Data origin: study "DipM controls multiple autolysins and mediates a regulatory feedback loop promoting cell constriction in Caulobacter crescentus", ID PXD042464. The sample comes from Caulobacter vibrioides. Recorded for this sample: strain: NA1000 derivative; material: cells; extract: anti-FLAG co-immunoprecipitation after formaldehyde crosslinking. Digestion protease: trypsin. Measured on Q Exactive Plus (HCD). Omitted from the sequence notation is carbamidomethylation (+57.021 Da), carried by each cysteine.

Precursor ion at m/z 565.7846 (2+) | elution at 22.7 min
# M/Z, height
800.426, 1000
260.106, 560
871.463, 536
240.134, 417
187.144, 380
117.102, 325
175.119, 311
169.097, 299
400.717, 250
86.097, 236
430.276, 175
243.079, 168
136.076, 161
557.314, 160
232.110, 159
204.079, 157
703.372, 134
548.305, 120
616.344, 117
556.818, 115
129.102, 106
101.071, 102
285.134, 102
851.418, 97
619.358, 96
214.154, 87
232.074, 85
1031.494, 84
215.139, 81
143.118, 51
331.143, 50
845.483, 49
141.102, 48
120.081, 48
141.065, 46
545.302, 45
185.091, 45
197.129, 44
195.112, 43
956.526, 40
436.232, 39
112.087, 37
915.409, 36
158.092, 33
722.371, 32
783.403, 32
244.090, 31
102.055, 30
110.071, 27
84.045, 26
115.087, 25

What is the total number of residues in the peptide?
It contains 11 residues.

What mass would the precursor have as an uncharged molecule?
1129.555 Da, i.e. (m/z − 1.00728) × 2.

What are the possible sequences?
VCAPSADALAR 0.99

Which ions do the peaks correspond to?
86.097 L/I immonium | 112.087 R-17 immonium | 141.102 internal-AP-28 | 158.092 y1-17 | 169.097 internal-AP | 175.119 y1 | 185.091 internal-PS | 204.079 internal-CA-28 | 232.074 internal-CA | 232.110 a2 | 260.106 b2 | 331.143 b3 | 400.717 y8^2 | 430.276 y4 | 436.232 y9^2 | 545.302 y5 | 616.344 y6 | 703.372 y7 | 783.403 y8-17 | 800.426 y8 | 871.463 y9 | 1031.494 y10

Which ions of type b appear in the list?
b2 and b3.

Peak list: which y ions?
y1, y4, y5, y6, y7, y8, y9 and y10.

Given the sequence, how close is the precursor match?
Taking 565.7848 as the calculated m/z, the error equals -0.3 ppm.

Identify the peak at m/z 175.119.
At m/z 175.119: y1, corresponding to the last residue (R), charge 1+.